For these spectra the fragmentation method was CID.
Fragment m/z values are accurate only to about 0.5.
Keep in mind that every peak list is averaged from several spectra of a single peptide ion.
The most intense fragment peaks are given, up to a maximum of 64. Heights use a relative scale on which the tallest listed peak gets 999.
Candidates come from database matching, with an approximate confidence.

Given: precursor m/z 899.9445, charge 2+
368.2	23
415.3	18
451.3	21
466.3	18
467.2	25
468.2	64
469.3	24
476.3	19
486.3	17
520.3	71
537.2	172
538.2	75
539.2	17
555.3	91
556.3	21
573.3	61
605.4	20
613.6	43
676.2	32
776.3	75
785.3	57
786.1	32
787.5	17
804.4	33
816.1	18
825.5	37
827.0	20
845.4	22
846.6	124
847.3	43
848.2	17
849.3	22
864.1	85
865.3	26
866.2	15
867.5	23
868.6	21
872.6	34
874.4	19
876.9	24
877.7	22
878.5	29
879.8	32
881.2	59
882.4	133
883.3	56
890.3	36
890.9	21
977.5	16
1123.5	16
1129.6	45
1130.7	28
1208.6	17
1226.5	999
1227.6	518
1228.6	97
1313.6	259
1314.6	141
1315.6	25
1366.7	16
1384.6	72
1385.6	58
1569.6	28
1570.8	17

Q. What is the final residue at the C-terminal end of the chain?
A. K (lysine).

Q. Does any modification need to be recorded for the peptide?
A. Nope.

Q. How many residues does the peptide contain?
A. 18 residues.

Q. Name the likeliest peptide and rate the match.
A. TQGGAASPPEVQAEELSK (99%)

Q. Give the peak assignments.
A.
ion	m/z
y4	476.3
y6	676.2
y7	804.4
y10	1129.6
y11	1226.5
y12	1313.6
y13	1384.6
y16	1569.6
y16^2	785.3
y17^2	849.3
b7	573.3
b12	1123.5
y11-H2O	1208.6
b6-H2O	468.2
b7-H2O	555.3
b10-H2O	878.5
prec-H2O^2	890.9
y10 M+1	1130.7
y11 M+1	1227.6
y12 M+1	1314.6
y13 M+1	1385.6